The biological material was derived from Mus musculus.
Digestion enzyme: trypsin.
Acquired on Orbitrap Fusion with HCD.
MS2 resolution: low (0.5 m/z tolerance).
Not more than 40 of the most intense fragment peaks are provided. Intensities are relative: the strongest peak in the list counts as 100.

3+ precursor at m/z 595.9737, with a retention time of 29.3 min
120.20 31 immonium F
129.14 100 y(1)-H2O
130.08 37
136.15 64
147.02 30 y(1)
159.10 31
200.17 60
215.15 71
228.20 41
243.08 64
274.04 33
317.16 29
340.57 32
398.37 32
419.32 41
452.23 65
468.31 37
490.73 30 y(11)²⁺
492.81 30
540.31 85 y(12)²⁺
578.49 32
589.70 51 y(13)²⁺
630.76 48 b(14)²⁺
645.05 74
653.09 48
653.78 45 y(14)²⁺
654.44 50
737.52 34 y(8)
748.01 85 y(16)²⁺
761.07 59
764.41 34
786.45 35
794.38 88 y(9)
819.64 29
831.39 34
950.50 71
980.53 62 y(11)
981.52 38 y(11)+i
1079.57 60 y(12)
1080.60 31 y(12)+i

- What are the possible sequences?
  GSFGMQVVSVGGPGKGHGK
Confidence: 0.99

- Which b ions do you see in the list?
  b14.

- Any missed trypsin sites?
  After K15; 1 in total.

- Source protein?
  Constitutive coactivator of PPAR-gamma-like protein 2 (Fam120c, Q8C3F2), residues 973 to 991.